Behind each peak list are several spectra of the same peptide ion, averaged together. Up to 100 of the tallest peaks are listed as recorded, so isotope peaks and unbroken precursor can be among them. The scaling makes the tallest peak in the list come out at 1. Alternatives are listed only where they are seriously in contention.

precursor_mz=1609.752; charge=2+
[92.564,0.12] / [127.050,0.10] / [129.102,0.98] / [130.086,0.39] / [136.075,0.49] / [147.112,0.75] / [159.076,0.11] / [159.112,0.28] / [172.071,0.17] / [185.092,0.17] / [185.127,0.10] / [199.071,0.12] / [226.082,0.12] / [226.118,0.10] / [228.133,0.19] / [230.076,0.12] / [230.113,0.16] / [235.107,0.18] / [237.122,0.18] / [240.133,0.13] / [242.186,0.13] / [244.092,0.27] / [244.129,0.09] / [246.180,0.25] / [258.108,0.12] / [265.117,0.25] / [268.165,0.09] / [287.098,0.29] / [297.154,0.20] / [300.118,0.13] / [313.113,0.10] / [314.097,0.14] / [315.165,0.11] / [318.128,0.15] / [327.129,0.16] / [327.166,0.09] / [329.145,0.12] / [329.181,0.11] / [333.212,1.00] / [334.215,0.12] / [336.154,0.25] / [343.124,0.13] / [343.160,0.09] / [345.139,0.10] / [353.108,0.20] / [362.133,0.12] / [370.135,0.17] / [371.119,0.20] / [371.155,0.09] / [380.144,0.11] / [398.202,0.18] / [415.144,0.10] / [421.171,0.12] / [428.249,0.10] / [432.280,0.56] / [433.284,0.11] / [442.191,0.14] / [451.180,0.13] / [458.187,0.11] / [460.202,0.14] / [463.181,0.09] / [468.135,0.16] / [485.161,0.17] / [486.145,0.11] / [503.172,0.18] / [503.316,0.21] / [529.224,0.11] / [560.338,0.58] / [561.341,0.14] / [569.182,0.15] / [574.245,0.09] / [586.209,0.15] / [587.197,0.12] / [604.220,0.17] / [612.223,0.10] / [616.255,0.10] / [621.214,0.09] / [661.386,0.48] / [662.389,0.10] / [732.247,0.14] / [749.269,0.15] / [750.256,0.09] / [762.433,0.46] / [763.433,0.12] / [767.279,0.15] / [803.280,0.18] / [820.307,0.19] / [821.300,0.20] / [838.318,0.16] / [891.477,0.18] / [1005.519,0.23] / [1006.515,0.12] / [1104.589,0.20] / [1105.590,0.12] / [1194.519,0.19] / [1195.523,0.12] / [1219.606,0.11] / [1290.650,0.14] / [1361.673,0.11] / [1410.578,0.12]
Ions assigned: [(129.102, "y1-H2O"), (130.086, "y1-NH3"), (136.075, "Imm-Y"), (147.112, "y1"), (159.076, "int(TG)"), (172.071, "b2"), (185.127, "int(AL)"), (226.082, "int(NE-H2O)"), (228.133, "int(NL)"), (230.076, "int(ND)"), (230.113, "int(TGA)"), (235.107, "int(YA)"), (237.122, "int(TY-CO)"), (242.186, "int(LK)"), (244.092, "int(NE)"), (244.129, "int(KD)"), (246.180, "y2"), (258.108, "int(AAD)"), (265.117, "int(TY)"), (287.098, "b3"), (300.118, "int(TDT-H2O)"), (315.165, "int(GAVS)"), (318.128, "int(TDT)"), (327.129, "int(NET-H2O)"), (329.145, "int(DVN)"), (329.181, "int(TGAV)"), (333.212, "y3"), (334.215, "y3 isotope"), (336.154, "int(TYA)"), (343.160, "int(VNE)"), (345.139, "int(NET)"), (362.133, "int(DTY-H2O)"), (370.135, "b4-H2O"), (371.119, "b4-NH3"), (380.144, "int(DTY)"), (421.171, "int(YAAD)"), (428.249, "int(ALKD)"), (432.280, "y4"), (433.284, "y4 isotope"), (451.180, "int(DTYA)"), (458.187, "int(DVNE)"), (460.202, "int(KDTN[Deamidated])"), (485.161, "b5-H2O"), (486.145, "b5-NH3"), (503.172, "b5"), (503.316, "y5"), (560.338, "y6"), (561.341, "y6 isotope"), (586.209, "b6-H2O"), (587.197, "b6-NH3"), (604.220, "b6"), (661.386, "y7"), (662.389, "y7 isotope"), (749.269, "b7-H2O"), (750.256, "b7-NH3"), (762.433, "y8"), (763.433, "y8 isotope"), (767.279, "b7"), (820.307, "b8-H2O"), (821.300, "b8-H2O isotope"), (838.318, "b8"), (891.477, "y9"), (1005.519, "y10"), (1006.515, "y10 isotope"), (1104.589, "y11"), (1105.590, "y11 isotope"), (1194.519, "b11"), (1195.523, "b11 isotope"), (1219.606, "y12"), (1290.650, "y13")]
Best hit: GNDTDTYALKDTN[Deamidated]GNLYAADVNETTGAVSVK
Estimated confidence: fairly confident
PTMs: deamidation on N13
Chemical formula: C135H212N36O55
Theoretical neutral mass: 3217.4899 Da
Species: Escherichia coli

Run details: Sampled organism(s): Escherichia coli. Fragmentation = HCD.